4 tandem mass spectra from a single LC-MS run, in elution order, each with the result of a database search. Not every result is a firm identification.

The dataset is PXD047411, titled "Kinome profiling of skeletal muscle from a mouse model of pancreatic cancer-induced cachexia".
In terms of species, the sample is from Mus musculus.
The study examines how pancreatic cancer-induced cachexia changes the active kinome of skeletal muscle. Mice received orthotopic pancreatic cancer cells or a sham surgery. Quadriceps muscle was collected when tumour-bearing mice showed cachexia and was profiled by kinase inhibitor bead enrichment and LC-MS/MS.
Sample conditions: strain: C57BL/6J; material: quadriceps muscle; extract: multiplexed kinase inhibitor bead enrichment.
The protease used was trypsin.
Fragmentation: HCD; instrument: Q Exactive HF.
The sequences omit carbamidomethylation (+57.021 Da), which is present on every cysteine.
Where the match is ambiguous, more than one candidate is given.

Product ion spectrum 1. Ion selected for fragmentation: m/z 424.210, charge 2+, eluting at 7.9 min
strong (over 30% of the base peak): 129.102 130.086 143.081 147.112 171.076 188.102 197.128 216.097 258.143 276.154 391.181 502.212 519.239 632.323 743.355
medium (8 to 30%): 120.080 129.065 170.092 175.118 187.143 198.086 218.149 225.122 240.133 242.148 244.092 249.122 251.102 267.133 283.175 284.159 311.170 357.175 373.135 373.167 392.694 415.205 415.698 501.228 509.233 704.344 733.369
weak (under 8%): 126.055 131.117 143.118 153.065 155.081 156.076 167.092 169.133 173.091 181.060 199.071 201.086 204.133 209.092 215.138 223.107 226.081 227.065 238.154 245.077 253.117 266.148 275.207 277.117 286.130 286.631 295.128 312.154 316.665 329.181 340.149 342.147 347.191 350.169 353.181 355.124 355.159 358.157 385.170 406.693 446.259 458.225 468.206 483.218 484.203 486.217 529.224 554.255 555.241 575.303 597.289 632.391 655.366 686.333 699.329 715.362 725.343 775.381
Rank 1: NTLQDEK, 95%
Share of listed intensity explained: 65%
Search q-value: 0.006
Peak identities: 632.323 [y(5)+]; 276.154 [y(2)+]; 147.112 [y(1)+]; 258.143 [y(2)-H2O+]; 129.102 [y(1)-H2O+]; 519.239 [y(4)+]; 188.102 [a(2)+]; 502.212 [y(4)-NH3+]; 391.181 [y(3)+]; 216.097 [b(2)+]; 130.086 [y(1)-NH3+]; 197.128 [internal TL-H2O]; 501.228 [y(4)-H2O+]; 733.369 [y(6)+]; 187.143 [internal TL-CO]; 198.086 [b(2)-H2O+]; 242.148 [internal LQ]; 373.135 [internal QDE]; 244.092 [internal QD]; 311.170 [b(3)-H2O+]; 357.175 [internal LQD]; 373.167 [y(3)-H2O+]; 415.205 [prec-H2O++]; 415.698 [prec-NH3++]; 329.181 [b(3)+]; 215.138 [internal TL]; 312.154 [b(3)-NH3+]; 555.241 [b(5)-NH3+]; 486.217 [internal LQDE]; 316.665 [y(5)++]; 554.255 [b(5)-H2O+]; 199.071 [b(2)-NH3+]; 227.065 [internal DE-H2O]; 355.124 [internal QDE-H2O]; 458.225 [internal TLQD]; 245.077 [internal DE]; 715.362 [y(6)-H2O+]

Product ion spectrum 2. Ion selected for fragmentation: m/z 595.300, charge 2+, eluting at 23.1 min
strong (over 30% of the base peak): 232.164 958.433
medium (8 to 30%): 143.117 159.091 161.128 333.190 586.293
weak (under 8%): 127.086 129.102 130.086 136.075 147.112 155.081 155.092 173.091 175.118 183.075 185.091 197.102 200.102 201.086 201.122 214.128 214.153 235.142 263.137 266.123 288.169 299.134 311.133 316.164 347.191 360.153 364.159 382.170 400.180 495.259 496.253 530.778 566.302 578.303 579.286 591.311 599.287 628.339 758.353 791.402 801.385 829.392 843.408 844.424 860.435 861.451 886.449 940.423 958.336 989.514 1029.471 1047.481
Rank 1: QNRYPSPAEK, 55%
Peak identities: 586.293 [prec-H2O++]; 130.086 [y(1)-NH3+]; 791.402 [y(7)+]; 129.102 [y(1)-H2O+]; 147.112 [y(1)+]; 136.075 [imm. Y]; 347.191 [y(3)+]; 843.408 [b(7)+]

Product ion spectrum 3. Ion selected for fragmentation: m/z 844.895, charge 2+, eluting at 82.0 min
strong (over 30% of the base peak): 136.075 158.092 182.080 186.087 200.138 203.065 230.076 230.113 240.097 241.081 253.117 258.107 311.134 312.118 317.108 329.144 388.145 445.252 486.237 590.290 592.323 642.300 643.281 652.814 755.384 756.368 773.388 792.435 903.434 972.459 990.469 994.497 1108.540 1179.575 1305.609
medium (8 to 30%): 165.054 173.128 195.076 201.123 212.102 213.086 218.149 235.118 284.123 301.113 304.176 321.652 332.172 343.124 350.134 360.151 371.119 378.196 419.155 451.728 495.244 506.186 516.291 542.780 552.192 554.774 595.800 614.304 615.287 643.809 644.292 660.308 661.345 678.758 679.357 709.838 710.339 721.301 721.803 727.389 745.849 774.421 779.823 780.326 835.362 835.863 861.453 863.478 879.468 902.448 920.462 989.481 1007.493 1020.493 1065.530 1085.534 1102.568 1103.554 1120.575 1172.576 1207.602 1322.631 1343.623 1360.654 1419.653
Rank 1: unknown

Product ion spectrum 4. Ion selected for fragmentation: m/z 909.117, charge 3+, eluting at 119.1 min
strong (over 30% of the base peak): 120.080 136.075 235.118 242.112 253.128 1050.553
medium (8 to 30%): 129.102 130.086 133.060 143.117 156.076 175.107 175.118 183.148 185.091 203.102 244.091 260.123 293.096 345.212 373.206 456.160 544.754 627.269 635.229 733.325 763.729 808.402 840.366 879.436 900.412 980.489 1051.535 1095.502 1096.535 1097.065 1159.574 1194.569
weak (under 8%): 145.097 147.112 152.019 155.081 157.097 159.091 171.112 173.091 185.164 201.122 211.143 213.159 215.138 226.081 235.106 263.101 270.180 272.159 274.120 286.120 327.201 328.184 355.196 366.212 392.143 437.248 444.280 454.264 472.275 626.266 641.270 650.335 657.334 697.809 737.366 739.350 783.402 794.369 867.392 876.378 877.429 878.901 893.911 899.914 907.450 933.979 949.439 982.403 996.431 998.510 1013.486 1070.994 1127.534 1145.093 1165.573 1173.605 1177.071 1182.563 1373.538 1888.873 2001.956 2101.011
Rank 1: unassigned